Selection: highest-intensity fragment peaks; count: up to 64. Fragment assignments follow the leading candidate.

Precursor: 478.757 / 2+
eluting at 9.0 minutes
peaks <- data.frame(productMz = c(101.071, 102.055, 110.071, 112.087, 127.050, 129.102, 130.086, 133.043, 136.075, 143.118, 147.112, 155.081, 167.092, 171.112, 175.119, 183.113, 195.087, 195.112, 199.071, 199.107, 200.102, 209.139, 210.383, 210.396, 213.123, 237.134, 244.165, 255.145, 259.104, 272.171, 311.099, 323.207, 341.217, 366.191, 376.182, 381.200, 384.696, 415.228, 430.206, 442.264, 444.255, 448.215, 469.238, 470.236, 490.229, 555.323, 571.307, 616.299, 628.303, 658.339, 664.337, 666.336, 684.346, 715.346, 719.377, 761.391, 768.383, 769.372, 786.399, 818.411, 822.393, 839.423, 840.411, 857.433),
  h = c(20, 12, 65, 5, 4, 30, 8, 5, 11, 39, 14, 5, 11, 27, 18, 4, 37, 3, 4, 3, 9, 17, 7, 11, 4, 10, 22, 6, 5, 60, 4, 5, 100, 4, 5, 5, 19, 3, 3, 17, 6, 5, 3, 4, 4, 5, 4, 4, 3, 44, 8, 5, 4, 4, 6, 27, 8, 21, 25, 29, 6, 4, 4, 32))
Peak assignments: [(147.112, "y1 +K"), (244.165, "y2 +P"), (341.217, "y3 +P"), (442.264, "y4 +T"), (571.307, "y5 +E"), (658.339, "y6 +S"), (786.399, "y7 +Q"), (857.433, "y8 +A"), (171.112, "b2 +VA"), (129.102, "y1-H2O"), (130.086, "y1-NH3"), (323.207, "y3-H2O"), (213.123, "y4-NH3^2"), (768.383, "y7-H2O"), (769.372, "y7-NH3"), (384.696, "y7-H2O^2"), (839.423, "y8-H2O"), (840.411, "y8-NH3"), (143.118, "a2"), (195.112, "PP internal"), (199.107, "TP internal"), (200.102, "AQ internal"), (101.071, "imm. Q"), (102.055, "imm. E")]
Suggested sequence: VAQSETPPK - 99%
Modifications: none; Share of listed intensity explained: 52%; Bond coverage: 8 of 8; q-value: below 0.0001; Protein match: Ubiquitin carboxyl-terminal hydrolase (LOC116289244, A0A6P8HA04); Location: 705-713; Observed mass: 955.499 Da
Apparently also in the isolation window: HGPGYATPR [z=2] - y1 175.119, b2 195.087, y2 272.171, y4 444.255, y6 664.337, y7 761.391, y8 818.411

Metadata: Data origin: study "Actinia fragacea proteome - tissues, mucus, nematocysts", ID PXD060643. Species of origin: Actinia fragacea. The sample: material: nematocysts; extract: SDT buffer protein extract, trypsin digest. Digested with trypsin. Run on Q Exactive HF.